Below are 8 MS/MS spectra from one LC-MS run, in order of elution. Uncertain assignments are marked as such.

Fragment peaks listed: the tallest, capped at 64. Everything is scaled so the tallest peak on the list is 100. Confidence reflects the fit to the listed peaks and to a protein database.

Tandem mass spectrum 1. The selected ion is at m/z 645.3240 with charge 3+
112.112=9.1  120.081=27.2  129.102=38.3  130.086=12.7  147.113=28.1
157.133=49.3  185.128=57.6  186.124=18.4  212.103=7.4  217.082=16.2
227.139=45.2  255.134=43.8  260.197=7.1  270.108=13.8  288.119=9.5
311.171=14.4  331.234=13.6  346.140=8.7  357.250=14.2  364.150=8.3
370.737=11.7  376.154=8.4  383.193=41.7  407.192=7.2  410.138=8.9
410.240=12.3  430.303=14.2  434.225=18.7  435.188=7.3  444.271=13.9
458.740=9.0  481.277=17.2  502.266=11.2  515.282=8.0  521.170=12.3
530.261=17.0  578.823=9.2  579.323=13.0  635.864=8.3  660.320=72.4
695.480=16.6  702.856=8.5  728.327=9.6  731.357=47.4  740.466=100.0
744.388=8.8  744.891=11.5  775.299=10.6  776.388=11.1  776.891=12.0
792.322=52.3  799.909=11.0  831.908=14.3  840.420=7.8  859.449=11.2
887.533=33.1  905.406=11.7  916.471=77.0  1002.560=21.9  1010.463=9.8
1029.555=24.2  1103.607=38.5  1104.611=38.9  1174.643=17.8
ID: (+26.02)-LDQFM(+15.99)DLIGKAPESAEK
Estimated confidence: 85%
Lower-ranked matches: none of these (15%)
Annotation: 147.113 = y1, 434.225 = y4, 660.320 = y6, 731.357 = y7, 859.449 = y8, 916.471 = y9, 458.740 = y9^2, 1029.555 = y10, 515.282 = y10^2, 702.856 = y13^2, 776.388 = y14^2, 840.420 = y15^2, 255.134 = b2, 383.193 = b3, 530.261 = b4, 792.322 = b6, 905.406 = b7, 129.102 = y1-H2O, 130.086 = y1-NH3, 744.388 = y14-CH4SO^2, 831.908 = y15-NH3^2, 728.327 = b6-CH4SO, 775.299 = b6-NH3, 112.112 = a1, 227.139 = a2, 502.266 = a4, 186.124 = int(GK), 217.082 = int(ES), 270.108 = int(ESA-H2O), 288.119 = int(ESA), 376.154 = int(M(+15.99)DL), 410.138 = int(FM(+15.99)D), 120.081 = F immonium, 744.891 = y14-CH4SO^2 M+1, 776.891 = y14^2 M+1

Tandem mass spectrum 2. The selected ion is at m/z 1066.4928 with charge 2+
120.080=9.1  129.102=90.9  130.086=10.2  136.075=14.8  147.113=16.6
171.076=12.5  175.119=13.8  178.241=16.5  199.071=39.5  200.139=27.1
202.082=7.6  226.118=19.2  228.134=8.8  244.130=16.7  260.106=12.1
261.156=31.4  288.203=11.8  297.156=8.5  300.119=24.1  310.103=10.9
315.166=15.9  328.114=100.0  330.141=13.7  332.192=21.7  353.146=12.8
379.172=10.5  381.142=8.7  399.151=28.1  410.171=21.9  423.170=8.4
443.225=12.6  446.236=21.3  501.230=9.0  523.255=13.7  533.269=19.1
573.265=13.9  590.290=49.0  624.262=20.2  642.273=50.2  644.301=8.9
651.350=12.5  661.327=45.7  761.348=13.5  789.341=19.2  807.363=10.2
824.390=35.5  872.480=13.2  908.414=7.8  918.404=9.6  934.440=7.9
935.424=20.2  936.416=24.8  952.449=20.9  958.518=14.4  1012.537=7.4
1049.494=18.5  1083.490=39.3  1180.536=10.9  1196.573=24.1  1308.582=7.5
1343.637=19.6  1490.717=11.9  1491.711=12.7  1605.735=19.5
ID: (+26.02)-DGEAKDFFLMQYAGSNANK
Estimated confidence: 90%
Annotation: 147.113 = y1, 261.156 = y2, 332.192 = y3, 446.236 = y4, 533.269 = y5, 590.290 = y6, 661.327 = y7, 824.390 = y8, 952.449 = y9, 1083.490 = y10, 1196.573 = y11, 1343.637 = y12, 1490.717 = y13, 1605.735 = y14, 199.071 = b2, 328.114 = b3, 399.151 = b4, 642.273 = b6, 789.341 = b7, 936.416 = b8, 1049.494 = b9, 1180.536 = b10, 129.102 = y1-H2O, 130.086 = y1-NH3, 244.130 = y2-NH3, 315.166 = y3-NH3, 573.265 = y6-NH3, 644.301 = y7-NH3, 807.363 = y8-NH3, 934.440 = y9-H2O, 935.424 = y9-NH3, 310.103 = b3-H2O, 381.142 = b4-H2O, 624.262 = b6-H2O, 918.404 = b8-H2O, 171.076 = a2, 300.119 = a3, 761.348 = a7, 908.414 = a8, 200.139 = int(AK), 202.082 = int(SN), 260.106 = int(MQ), 330.141 = int(AGSN), 410.171 = int(DFF), 423.170 = int(MQY), 523.255 = int(DFFL), 120.080 = F immonium, 136.075 = Y immonium, 1491.711 = y13 M+1

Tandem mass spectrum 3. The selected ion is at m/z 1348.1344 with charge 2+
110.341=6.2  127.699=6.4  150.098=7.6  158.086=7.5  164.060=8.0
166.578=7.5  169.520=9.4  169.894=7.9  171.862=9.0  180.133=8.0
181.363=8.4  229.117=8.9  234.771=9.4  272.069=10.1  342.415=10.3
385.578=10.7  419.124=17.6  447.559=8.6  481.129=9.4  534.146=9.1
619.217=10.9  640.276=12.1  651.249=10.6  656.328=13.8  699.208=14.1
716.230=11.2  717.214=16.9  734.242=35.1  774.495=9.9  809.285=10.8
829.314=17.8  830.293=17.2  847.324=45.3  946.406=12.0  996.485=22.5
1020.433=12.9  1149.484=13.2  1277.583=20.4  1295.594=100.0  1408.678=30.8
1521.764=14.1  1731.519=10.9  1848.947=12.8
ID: (+42.01)-C(+57.02)SESNNIVEVIIPSDKDLC(+57.02)GFEK
Estimated confidence: 40%
Lower-ranked matches: none of these (60%)
Annotation: 640.276 = y5, 996.485 = y8, 1295.594 = y11, 1408.678 = y12, 1521.764 = y13, 1848.947 = y16, 419.124 = b3, 734.242 = b6, 847.324 = b7, 1277.583 = y11-H2O, 272.069 = b2-H2O, 716.230 = b6-H2O, 717.214 = b6-NH3, 829.314 = b7-H2O, 830.293 = b7-NH3, 229.117 = int(VE), 656.328 = int(PSDKDL)

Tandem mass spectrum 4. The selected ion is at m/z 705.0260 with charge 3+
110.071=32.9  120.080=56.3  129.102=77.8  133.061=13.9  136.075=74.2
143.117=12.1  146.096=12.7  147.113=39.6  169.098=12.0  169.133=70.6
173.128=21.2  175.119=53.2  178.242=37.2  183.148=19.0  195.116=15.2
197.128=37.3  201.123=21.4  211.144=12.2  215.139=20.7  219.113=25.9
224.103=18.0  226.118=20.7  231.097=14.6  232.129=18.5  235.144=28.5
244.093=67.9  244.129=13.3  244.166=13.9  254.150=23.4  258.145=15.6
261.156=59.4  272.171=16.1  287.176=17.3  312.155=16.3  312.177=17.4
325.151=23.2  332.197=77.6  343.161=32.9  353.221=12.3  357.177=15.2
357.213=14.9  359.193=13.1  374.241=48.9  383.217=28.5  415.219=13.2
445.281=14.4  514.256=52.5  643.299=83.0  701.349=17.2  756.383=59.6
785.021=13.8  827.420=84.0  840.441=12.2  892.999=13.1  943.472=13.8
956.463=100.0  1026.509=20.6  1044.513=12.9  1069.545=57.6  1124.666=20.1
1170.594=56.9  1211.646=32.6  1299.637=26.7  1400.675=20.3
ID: VN(+0.98)QIGSLTETLEAIEMAHR
Estimated confidence: 90%
Lower-ranked matches: VNQ(+0.98)IGSLTETLEAIEMAHR (10%)
Annotation (top candidate): 175.119 = y1, 312.177 = y2, 383.217 = y3, 514.256 = y4, 643.299 = y5, 756.383 = y6, 827.420 = y7, 956.463 = y8, 1069.545 = y9, 1170.594 = y10, 1299.637 = y11, 1400.675 = y12, 343.161 = b3, 943.472 = b9, 1044.513 = b10, 325.151 = b3-H2O, 1026.509 = b10-H2O, 258.145 = int(IGS), 357.177 = int(N(+0.98)QI), 359.193 = int(GSLT), 415.219 = int(TLEA), 110.071 = H immonium

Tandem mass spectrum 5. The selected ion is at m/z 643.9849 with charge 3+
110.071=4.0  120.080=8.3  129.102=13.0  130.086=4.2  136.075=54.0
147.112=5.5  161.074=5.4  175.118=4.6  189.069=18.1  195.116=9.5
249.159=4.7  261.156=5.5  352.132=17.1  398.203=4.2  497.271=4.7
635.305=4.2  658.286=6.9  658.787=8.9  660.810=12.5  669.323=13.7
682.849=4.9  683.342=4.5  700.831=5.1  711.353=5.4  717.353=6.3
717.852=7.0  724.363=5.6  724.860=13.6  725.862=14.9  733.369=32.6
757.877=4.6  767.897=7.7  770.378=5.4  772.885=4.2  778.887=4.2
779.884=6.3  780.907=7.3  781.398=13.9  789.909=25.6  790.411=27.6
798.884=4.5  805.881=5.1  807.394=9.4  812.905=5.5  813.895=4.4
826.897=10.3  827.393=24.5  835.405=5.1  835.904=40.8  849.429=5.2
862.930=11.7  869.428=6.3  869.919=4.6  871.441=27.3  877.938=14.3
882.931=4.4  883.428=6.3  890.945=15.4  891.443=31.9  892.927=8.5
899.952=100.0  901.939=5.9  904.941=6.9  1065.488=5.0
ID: MGYLTIEQINNILQNK plus a calcium ion in place of two protons (+37.947 Da), site not determined
Estimated confidence: 40%
Lower-ranked matches: none of these (60%)
Annotation: 147.112 = y1, 261.156 = y2, 682.849 = y11^2, 733.369 = y12^2, 789.909 = y13^2, 871.441 = y14^2, 899.952 = y15^2, 189.069 = b2, 352.132 = b3, 129.102 = y1-H2O, 130.086 = y1-NH3, 724.363 = y12-H2O^2, 724.860 = y12-NH3^2, 780.907 = y13-H2O^2, 781.398 = y13-NH3^2, 862.930 = y14-NH3^2, 890.945 = y15-H2O^2, 891.443 = y15-NH3^2, 161.074 = a2, 136.075 = Y immonium, 790.411 = y13^2 M+1

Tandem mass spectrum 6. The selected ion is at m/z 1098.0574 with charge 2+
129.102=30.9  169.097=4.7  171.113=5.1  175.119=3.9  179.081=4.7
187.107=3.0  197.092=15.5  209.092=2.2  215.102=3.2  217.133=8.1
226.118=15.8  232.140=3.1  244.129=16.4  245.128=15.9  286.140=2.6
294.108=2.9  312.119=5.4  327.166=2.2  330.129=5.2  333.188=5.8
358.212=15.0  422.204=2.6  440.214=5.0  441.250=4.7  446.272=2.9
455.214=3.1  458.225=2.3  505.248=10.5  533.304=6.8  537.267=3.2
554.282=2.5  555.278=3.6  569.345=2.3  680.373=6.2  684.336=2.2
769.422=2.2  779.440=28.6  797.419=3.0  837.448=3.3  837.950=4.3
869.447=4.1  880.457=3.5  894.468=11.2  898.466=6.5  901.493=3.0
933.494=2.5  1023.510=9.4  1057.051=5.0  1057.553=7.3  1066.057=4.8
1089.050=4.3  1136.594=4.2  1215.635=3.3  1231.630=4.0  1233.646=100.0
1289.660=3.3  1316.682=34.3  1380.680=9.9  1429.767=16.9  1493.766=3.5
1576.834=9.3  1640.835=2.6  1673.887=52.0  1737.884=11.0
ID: (+42.01)-ATDKPFLM(+15.99)PIEDVFSITGR
Estimated confidence: 90%
Annotation: 175.119 = y1, 232.140 = y2, 333.188 = y3, 446.272 = y4, 533.304 = y5, 680.373 = y6, 779.440 = y7, 894.468 = y8, 1023.510 = y9, 1136.594 = y10, 1233.646 = y11, 1380.680 = y12, 1493.766 = y13, 1640.835 = y14, 1737.884 = y15, 869.447 = y15^2, 933.494 = y16^2, 215.102 = b2, 330.129 = b3, 458.225 = b4, 555.278 = b5, 1215.635 = y11-H2O, 1316.682 = y12-CH4SO, 1429.767 = y13-CH4SO, 1576.834 = y14-CH4SO, 1673.887 = y15-CH4SO, 837.448 = y15-CH4SO^2, 901.493 = y16-CH4SO^2, 197.092 = b2-H2O, 312.119 = b3-H2O, 440.214 = b4-H2O, 537.267 = b5-H2O, 684.336 = b6-H2O, 797.419 = b7-H2O, 898.466 = b8-CH4SO, 187.107 = a2, 1066.057 = precursor-CH4SO^2, 1089.050 = precursor-H2O^2, 217.133 = int(PF-CO), 244.129 = int(DK), 245.128 = int(PF), 358.212 = int(PFL), 455.214 = int(PIED), 505.248 = int(PFLM(+15.99)), 554.282 = int(PIEDV), 837.950 = y15-CH4SO^2 M+1

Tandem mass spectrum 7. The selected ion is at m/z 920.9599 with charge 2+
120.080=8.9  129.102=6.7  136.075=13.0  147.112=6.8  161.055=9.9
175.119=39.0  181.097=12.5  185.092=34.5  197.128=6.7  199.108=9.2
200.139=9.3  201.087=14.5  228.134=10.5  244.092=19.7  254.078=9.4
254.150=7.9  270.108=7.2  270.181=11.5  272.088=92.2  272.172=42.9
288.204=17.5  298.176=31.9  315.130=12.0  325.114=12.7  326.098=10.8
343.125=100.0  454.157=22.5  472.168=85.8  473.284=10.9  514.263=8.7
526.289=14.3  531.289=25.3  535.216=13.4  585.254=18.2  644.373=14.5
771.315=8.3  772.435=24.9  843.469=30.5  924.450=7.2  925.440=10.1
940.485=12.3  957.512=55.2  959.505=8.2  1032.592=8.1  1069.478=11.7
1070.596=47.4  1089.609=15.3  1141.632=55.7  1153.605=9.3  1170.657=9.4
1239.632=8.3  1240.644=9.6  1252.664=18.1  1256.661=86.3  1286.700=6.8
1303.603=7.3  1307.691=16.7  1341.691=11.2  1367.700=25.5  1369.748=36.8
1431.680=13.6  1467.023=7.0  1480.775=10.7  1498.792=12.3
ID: (+27.99)-DQAEIDALNAQINELR
Estimated confidence: 85%
Lower-ranked matches: none of these (15%)
Annotation: 175.119 = y1, 288.204 = y2, 531.289 = y4, 644.373 = y5, 772.435 = y6, 843.469 = y7, 957.512 = y8, 1070.596 = y9, 1141.632 = y10, 1256.661 = y11, 1369.748 = y12, 1498.792 = y13, 272.088 = b2, 343.125 = b3, 472.168 = b4, 585.254 = b5, 771.315 = b7, 1069.478 = b10, 514.263 = y4-NH3, 940.485 = y8-NH3, 1239.632 = y11-NH3, 1480.775 = y13-H2O, 254.078 = b2-H2O, 325.114 = b3-H2O, 326.098 = b3-NH3, 454.157 = b4-H2O, 244.092 = a2, 315.130 = a3, 200.139 = int(LN-CO), 201.087 = int(AE), 228.134 = int(LN), 1240.644 = y11-NH3 M+1

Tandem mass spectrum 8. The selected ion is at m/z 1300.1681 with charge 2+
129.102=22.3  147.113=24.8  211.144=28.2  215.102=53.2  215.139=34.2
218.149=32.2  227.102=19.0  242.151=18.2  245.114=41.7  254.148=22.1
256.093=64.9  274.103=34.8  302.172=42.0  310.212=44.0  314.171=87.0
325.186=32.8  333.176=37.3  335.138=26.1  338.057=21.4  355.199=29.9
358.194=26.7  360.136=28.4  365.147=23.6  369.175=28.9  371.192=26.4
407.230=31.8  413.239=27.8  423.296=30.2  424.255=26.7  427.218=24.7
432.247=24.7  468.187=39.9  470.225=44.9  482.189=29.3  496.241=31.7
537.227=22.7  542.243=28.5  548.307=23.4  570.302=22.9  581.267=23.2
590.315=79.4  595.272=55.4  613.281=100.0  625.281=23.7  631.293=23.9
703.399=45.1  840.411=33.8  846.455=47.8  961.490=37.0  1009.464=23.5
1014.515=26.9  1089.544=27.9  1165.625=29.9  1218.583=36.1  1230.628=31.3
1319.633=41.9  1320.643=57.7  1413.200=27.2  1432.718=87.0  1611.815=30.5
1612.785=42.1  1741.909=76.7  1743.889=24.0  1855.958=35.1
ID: DASLTE(+14.02)INPLVITEQDE(+14.02)LSAVDAK
Estimated confidence: 90%
Annotation: 147.113 = y1, 218.149 = y2, 333.176 = y3, 432.247 = y4, 590.315 = y6, 703.399 = y7, 846.455 = y8, 961.490 = y9, 1089.544 = y10, 1218.583 = y11, 1319.633 = y12, 1432.718 = y13, 1741.909 = y16, 1855.958 = y17, 274.103 = b3, 631.293 = b6, 129.102 = y1-H2O, 256.093 = b3-H2O, 369.175 = b4-H2O, 470.225 = b5-H2O, 613.281 = b6-H2O, 840.411 = b8-H2O, 211.144 = int(PL), 215.102 = int(VD), 215.139 = int(LT), 227.102 = int(TE(+14.02)-H2O), 245.114 = int(TE(+14.02)), 302.172 = int(SLT), 310.212 = int(PLV), 325.186 = int(INP), 358.194 = int(LTE(+14.02)), 371.192 = int(E(+14.02)IN), 423.296 = int(PLVI), 424.255 = int(NPLV), 1320.643 = y12 M+1

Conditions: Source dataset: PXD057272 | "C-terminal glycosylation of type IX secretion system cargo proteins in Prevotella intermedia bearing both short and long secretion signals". Organism of origin: Prevotella intermedia ATCC 25611 = DSM 20706. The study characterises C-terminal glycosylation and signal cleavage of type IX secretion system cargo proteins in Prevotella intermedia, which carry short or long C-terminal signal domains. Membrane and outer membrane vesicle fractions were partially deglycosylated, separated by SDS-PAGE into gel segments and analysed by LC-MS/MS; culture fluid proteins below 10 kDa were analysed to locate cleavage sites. Sample details: strain: ATCC 25611; medium: brain-heart infusion and tryptic soy broth with hemin, vitamin K and cysteine; time: 24 h growth. The digesting enzyme was trypsin. The measurements were made on Orbitrap Fusion Lumos.